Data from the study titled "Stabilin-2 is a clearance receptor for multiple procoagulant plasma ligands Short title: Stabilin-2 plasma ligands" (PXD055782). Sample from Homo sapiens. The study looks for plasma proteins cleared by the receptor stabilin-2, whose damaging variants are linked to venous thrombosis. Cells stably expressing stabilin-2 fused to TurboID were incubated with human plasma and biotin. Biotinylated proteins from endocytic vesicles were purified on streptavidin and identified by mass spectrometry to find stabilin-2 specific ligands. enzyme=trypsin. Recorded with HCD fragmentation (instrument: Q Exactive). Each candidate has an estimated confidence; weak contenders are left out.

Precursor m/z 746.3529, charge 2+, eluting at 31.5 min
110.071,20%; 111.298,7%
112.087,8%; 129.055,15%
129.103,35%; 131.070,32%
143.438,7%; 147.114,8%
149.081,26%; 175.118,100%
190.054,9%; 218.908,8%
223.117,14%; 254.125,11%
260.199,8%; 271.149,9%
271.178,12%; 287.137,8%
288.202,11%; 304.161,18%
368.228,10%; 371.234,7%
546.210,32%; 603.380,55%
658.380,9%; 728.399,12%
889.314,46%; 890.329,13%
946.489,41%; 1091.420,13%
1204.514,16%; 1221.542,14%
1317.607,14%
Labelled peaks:
* 175.118 = y1
* 288.202 = y2
* 603.380 = y5
* 946.489 = y8
* 1221.542 = y10
* 271.149 = b2
* 546.210 = b4
* 889.314 = b7
* 1091.420 = b9
* 1204.514 = b10
* 1317.607 = b11
* 271.178 = y2-NH3
* 254.125 = b2-NH3
* 112.087 = immonium R-NH3
Candidates, best first: {"NRC(+57.02)DNNDTTIIR": 0.99}
Matched intensity: 59% | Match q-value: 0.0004 | Organism: Homo sapiens | Order taken from the database: N1-R2, C3-D4, N5-D7